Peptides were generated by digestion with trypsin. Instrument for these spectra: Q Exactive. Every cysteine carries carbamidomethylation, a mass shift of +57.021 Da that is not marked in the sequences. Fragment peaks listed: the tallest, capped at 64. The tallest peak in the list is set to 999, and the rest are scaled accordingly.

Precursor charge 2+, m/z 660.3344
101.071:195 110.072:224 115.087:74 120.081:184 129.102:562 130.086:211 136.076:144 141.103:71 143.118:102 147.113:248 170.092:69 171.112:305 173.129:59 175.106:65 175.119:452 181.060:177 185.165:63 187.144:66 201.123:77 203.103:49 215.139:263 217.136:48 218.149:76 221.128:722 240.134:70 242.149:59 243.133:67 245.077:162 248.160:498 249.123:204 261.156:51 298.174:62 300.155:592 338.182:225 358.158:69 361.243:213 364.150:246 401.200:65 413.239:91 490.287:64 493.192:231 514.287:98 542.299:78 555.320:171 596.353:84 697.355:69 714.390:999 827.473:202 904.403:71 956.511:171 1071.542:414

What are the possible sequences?
  TFDELPENAKR: 99%

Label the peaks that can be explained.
{"immonium F": 120.081, "y1": 175.119, "a2": 221.128, "b2": 249.123, "DEL internal": 358.158, "b3": 364.150, "b4": 493.192, "y6": 714.390, "y7": 827.473, "y8": 956.511, "y9": 1071.542}

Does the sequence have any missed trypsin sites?
The enzyme failed to cut after K10, giving a count of 1.

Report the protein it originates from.
Adenylosuccinate synthetase (purA, Q1D936), residues 392 to 402.